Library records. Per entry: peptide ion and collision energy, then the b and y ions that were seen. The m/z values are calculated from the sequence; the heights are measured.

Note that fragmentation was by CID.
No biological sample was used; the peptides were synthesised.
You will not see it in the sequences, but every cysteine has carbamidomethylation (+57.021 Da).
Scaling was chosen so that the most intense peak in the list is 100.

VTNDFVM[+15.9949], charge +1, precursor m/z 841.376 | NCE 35
```
(265.1216 6.0) y2+;
(315.1663 1.0) b3+;
(412.1901 12.0) y3+;
(430.1932 11.0) b4+;
(527.2170 7.0) y4+;
(577.2617 49.0) b5+;
(641.2599 42.0) y5+;
(676.3301 100.0) b6+;
(742.3076 5.0) y6+
```

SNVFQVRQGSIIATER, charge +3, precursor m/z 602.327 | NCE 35
```
(202.0822 11.0) b2+;
(295.1689 2.0) y5++;
(301.1506 13.0) b3+;
(304.1616 2.0) y2+;
(351.7109 2.0) y6++;
(405.2092 12.0) y3+;
(416.2272 4.0) b7++;
(448.2191 4.0) b4+;
(476.2463 30.0) y4+;
(480.2565 5.0) b8++;
(487.7669 3.0) y9++;
(508.7672 6.0) b9++;
(552.2833 15.0) b10++;
(565.8174 18.0) y10++;
(576.2776 6.0) b5+;
(589.3304 35.0) y5+;
(608.8253 11.0) b11++;
(615.3517 15.0) y11++;
(665.3673 30.0) b12++;
(675.3461 5.0) b6+;
(679.3810 29.0) y12++;
(700.8859 33.0) b13++;
(702.4145 17.0) y6+;
(751.4097 4.0) b14++;
(752.9152 100.0) y13++;
(789.4465 11.0) y7+;
(802.4493 48.0) y14++;
(815.9310 4.0) b15++;
(831.4471 4.0) b7+;
(846.4680 6.0) y8+;
(859.4708 2.0) y15++;
(959.5057 1.0) b8+;
(974.5266 3.0) y9+;
(1103.5592 2.0) b10+;
(1216.6433 2.0) b11+
```

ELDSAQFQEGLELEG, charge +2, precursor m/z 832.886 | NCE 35
```
(243.1339 5.6) b2+;
(318.1660 19.4) y3+;
(358.1609 8.3) b3+;
(445.1929 13.9) b4+;
(447.2086 27.8) y4+;
(516.2300 27.8) b5+;
(560.2926 8.3) y5+;
(617.3141 13.9) y6+;
(644.2886 97.2) b6+;
(746.3567 97.2) y7+;
(791.3570 83.3) b7+;
(874.4153 69.4) y8+;
(919.4156 52.7) b8+;
(1021.4836 69.4) y9+;
(1048.4581 77.8) b9+;
(1105.4796 13.9) b10+;
(1149.5422 36.1) y10+;
(1218.5637 72.2) b11+;
(1220.5793 13.9) y11+;
(1307.6113 30.5) y12+;
(1347.6063 100.0) b12+;
(1460.6903 55.5) b13+
```

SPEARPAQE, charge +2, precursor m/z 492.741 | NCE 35
```
(148.0604 5.0) y1+;
(185.0921 17.0) b2+;
(276.1190 7.0) y2+;
(314.1347 13.0) b3+;
(319.6665 1.0) b6++;
(355.1850 5.0) b7++;
(385.1718 18.0) b4+;
(400.6985 9.0) y7++;
(419.2143 100.0) b8++;
(444.2089 81.0) y4+;
(449.2249 60.0) y8++;
(541.2729 68.0) b5+;
(600.3100 36.0) y5+;
(638.3256 4.0) b6+;
(671.3471 34.0) y6+;
(709.3628 12.0) b7+;
(800.3897 40.0) y7+;
(837.4213 38.0) b8+
```

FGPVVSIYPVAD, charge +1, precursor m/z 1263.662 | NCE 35
```
(401.2031 18.0) y4+;
(500.2867 14.0) b5+;
(564.2664 29.0) y5+;
(587.3188 2.0) b6+;
(677.3505 5.0) y6+;
(700.4028 16.0) b7+;
(764.3825 16.0) y7+;
(863.4662 100.0) b8+;
(960.5189 10.0) b9+;
(1059.5721 54.0) y10+;
(1116.5935 3.0) y11+;
(1130.6245 93.0) b11+
```

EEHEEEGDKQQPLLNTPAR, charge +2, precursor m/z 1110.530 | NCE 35
```
(343.2088 4.0) y3+;
(396.1514 4.0) b3+;
(444.2565 10.0) y4+;
(525.1940 6.0) b4+;
(542.2149 1.0) b9++;
(558.2994 14.0) y5+;
(654.2366 13.0) b5+;
(671.3835 12.0) y6+;
(719.3940 3.0) y13++;
(783.2792 16.0) b6+;
(784.4676 9.0) y7+;
(840.3006 6.0) b7+;
(848.4366 4.0) y15++;
(881.5203 100.0) y8+;
(888.9054 1.0) b15++;
(912.9579 6.0) y16++;
(939.4292 2.0) b16++;
(955.3276 36.0) b8+;
(981.4874 70.0) y17++;
(1009.5789 43.0) y9+;
(1046.0087 23.0) y18++;
(1083.4225 23.0) b9+;
(1137.6375 27.0) y10+;
(1211.4811 9.0) b10+;
(1265.7324 70.0) y11+;
(1339.5397 30.0) b11+;
(1380.7594 7.0) y12+;
(1437.7809 34.0) y13+;
(1549.6765 4.0) b13+;
(1566.8235 18.0) y14+;
(1662.7606 11.0) b14+;
(1695.8661 18.0) y15+;
(1776.8035 6.0) b15+;
(1824.9087 3.0) y16+;
(1877.8512 9.0) b16+
```

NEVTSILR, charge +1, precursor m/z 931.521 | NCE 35
```
(288.2030 2.0) y2+;
(343.1612 15.0) b3+;
(401.2871 4.0) y3+;
(444.2089 5.0) b4+;
(488.3191 6.0) y4+;
(531.2409 2.0) b5+;
(589.3668 5.0) y5+;
(644.3250 8.0) b6+;
(688.4352 100.0) y6+;
(757.4091 4.0) b7+;
(817.4778 3.0) y7+
```

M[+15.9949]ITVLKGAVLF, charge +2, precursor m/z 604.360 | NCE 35
```
(261.1267 31.0) b2+;
(279.1703 28.0) y2+;
(362.1744 17.0) b3+;
(374.2418 1.0) y7++;
(378.2387 6.0) y3+;
(415.7439 2.0) b8++;
(449.2758 2.0) y4+;
(461.2428 12.0) b4+;
(465.2781 19.0) b9++;
(474.2999 3.0) y9++;
(506.2973 8.0) y5+;
(521.8201 54.0) b10++;
(530.8419 3.0) y10++;
(574.3269 31.0) b5+;
(634.3923 27.0) y6+;
(702.4219 11.0) b6+;
(747.4763 47.0) y7+;
(759.4433 2.0) b7+;
(830.4804 28.0) b8+;
(846.5447 31.0) y8+;
(929.5488 100.0) b9+;
(947.5924 91.0) y9+;
(1042.6329 31.0) b10+;
(1060.6765 1.0) y10+
```

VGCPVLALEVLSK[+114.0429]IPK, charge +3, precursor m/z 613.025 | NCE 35
```
(244.1656 10.0) y2+;
(317.1278 14.0) b3+;
(357.2496 7.0) y3+;
(400.2554 2.0) y6++;
(449.7896 1.0) y7++;
(513.2490 3.0) b5+;
(514.3110 1.0) y8++;
(570.8530 2.0) y9++;
(599.3875 7.0) y4+;
(626.3331 3.0) b6+;
(662.9136 2.0) y11++;
(686.4196 18.0) y5+;
(697.3702 5.0) b7+;
(712.4478 1.0) y12++;
(740.9133 2.0) b13++;
(760.9742 100.0) y13++;
(797.4553 2.0) b14++;
(799.5036 9.0) y6+;
(810.4542 4.0) b8+;
(840.9895 12.0) y14++;
(869.5002 12.0) y15++;
(898.5720 3.0) y7+;
(939.4968 7.0) b9+;
(1027.6146 1.0) y8+;
(1038.5652 5.0) b10+;
(1151.6493 1.0) b11+
```

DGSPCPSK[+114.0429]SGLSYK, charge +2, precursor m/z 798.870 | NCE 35
```
(310.1761 1.0) y2+;
(397.2082 4.0) y3+;
(510.2922 1.0) y4+;
(517.1711 3.0) b5+;
(540.7878 3.0) y9++;
(567.3137 3.0) y5+;
(620.8032 3.0) y10++;
(654.3457 8.0) y6+;
(669.3295 100.0) y11++;
(712.8456 12.0) y12++;
(741.3563 9.0) y13++;
(896.4836 2.0) y7+;
(943.3938 3.0) b8+;
(983.5156 2.0) y8+;
(1030.4258 2.0) b9+;
(1080.5684 29.0) y9+;
(1200.5314 2.0) b11+;
(1240.5990 2.0) y10+;
(1287.5634 1.0) b12+;
(1337.6519 2.0) y11+;
(1450.6267 1.0) b13+
```

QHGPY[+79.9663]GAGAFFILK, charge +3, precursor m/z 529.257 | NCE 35
```
(187.1441 2.1) y3++;
(260.1969 12.5) y2+;
(260.6783 4.2) y4++;
(323.1462 6.2) b3+;
(332.1180 6.2) b5++;
(334.2125 18.8) y5++;
(360.6287 6.2) b6++;
(369.7311 10.4) y6++;
(373.2809 10.4) y3+;
(396.1472 77.1) b7++;
(398.2418 35.4) y7++;
(420.1990 2.1) b4+;
(424.6580 33.3) b8++;
(433.7604 12.5) y8++;
(460.1765 87.5) b9++;
(462.2711 10.4) y9++;
(520.3494 75.0) y4+;
(607.2449 10.4) b11++;
(632.3123 2.1) y11++;
(660.8231 8.3) y12++;
(663.2286 8.3) b5+;
(663.7870 22.9) b12++;
(667.4178 100.0) y5+;
(720.2501 29.2) b6+;
(729.3525 4.2) y13++;
(738.4549 22.9) y6+;
(791.2872 18.8) b7+;
(795.4763 72.9) y7+;
(848.3087 8.3) b8+;
(866.5134 2.1) y8+;
(919.3458 6.2) b9+;
(923.5349 4.2) y9+
```

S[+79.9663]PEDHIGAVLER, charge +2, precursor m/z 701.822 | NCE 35
```
(304.1616 2.0) y2+;
(417.2456 7.0) y3+;
(447.7614 6.0) y8++;
(505.2749 11.0) y9++;
(509.1279 3.0) b4+;
(516.3140 5.0) y4+;
(569.7962 30.0) y10++;
(587.3511 4.0) y5+;
(618.3226 100.0) y11++;
(644.3726 99.0) y6+;
(646.1868 3.0) b5+;
(757.4567 9.0) y7+;
(759.2709 5.0) b6+;
(816.2924 1.0) b7+;
(887.3295 1.0) b8+;
(894.5156 10.0) y8+;
(986.3979 2.0) b9+;
(1009.5425 14.0) y9+;
(1228.5245 2.0) b11+
```

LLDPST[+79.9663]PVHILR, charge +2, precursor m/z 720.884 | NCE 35
```
(227.1754 2.0) b2+;
(288.2030 4.0) y2+;
(342.2024 5.0) b3+;
(401.2871 2.0) y3+;
(439.2551 1.0) b4+;
(458.2442 2.0) y7++;
(501.7603 11.0) y8++;
(520.7443 1.0) b9++;
(526.2871 2.0) b5+;
(538.3460 10.0) y4+;
(550.2866 100.0) y9++;
(607.8001 31.0) y10++;
(633.8283 2.0) b11++;
(637.4144 2.0) y5+;
(664.3421 8.0) y11++;
(707.3011 2.0) b6+;
(734.4672 24.0) y6+;
(903.4223 2.0) b8+;
(915.4812 2.0) y7+;
(1002.5132 2.0) y8+;
(1040.4812 2.0) b9+;
(1099.5659 9.0) y9+;
(1153.5653 3.0) b10+;
(1214.5929 2.0) y10+;
(1266.6494 3.0) b11+
```